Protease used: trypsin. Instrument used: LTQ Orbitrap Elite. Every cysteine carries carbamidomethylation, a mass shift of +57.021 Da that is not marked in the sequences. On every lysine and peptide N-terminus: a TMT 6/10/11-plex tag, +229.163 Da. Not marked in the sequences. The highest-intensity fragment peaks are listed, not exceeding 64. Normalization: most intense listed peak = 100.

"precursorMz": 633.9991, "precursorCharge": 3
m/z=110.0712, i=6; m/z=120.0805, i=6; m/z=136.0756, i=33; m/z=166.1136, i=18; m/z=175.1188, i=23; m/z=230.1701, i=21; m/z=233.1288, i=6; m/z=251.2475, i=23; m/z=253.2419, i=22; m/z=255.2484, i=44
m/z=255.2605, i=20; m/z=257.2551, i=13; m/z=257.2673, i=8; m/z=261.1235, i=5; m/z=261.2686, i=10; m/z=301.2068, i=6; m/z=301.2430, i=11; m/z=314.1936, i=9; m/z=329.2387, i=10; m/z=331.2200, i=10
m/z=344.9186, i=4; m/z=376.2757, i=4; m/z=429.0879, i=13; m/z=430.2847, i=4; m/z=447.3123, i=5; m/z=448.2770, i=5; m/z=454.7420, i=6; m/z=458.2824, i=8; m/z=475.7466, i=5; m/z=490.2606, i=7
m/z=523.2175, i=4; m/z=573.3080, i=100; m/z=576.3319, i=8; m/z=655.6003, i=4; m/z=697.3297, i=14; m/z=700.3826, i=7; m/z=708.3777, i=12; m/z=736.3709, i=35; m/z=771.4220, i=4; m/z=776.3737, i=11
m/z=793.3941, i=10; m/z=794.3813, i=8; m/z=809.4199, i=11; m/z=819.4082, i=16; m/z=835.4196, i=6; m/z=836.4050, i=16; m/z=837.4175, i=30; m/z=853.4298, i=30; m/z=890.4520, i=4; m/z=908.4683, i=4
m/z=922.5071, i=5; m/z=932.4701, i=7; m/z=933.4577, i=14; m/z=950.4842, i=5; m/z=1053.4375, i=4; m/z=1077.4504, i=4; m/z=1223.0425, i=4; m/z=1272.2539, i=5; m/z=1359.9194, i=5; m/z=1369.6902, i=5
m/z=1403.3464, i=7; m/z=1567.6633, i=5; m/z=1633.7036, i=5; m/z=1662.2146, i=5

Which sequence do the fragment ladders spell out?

Neutral mass 1898.975 Da (precursor m/z 633.9991, 3+).

With water plus a proton (19.018) as the starting point, the y ladder from the C-terminus reads:
y1 175.1188: +156.1010 = R
y2 331.2200: +156.1012 = R
y(n) 853.4298: +522.2098 = residues not identified by this step
y(n) 950.4842: +97.0544 = P
Last y -> MH+ (whole peptide): 949.50 = residues not identified by this step

b series read N-terminus first; origin at a proton (1.007):
b1 329.2387: +328.2314 = V with the terminal +229.16
b2 458.2824: +129.0437 = E
b3 573.3080: +115.0256 = D
b4 736.3709: +163.0629 = Y
b5 837.4175: +101.0466 = T

Joining the ladders at b 837.4175 and y 950.4842: 113.09 = L/I

These singly charged ions give only part of the sequence: VEDYTLP[522.2098 Da]RR. Read L as L or I.

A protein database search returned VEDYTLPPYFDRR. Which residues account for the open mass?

The gap of 522.2098 is PYFD, calculated 522.211.
The whole peptide comes to 1898.973 Da, against 1898.975 measured.

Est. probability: 99%
Assigned peaks: imm(F) = 120.0805, imm(Y) = 136.0756, y2(2+) = 166.1136, y1 = 175.1188, tag ion = 230.1701, internal PY-CO = 233.1288, internal PY = 261.1235, a1 = 301.2430, y2-NH3 = 314.1936, b1 = 329.2387, y2 = 331.2200, a2 = 430.2847, b2 = 458.2824, y7(2+) = 475.7466, internal PYFD = 523.2175, b3 = 573.3080, a4 = 708.3777, b4 = 736.3709, internal PPYFDR = 776.3737, a5 = 809.4199, b5-H2O = 819.4082, y6-H2O = 835.4196, y6-NH3 = 836.4050, b5 = 837.4175, y6 = 853.4298, y7-H2O = 932.4701, y7-NH3 = 933.4577, y7 = 950.4842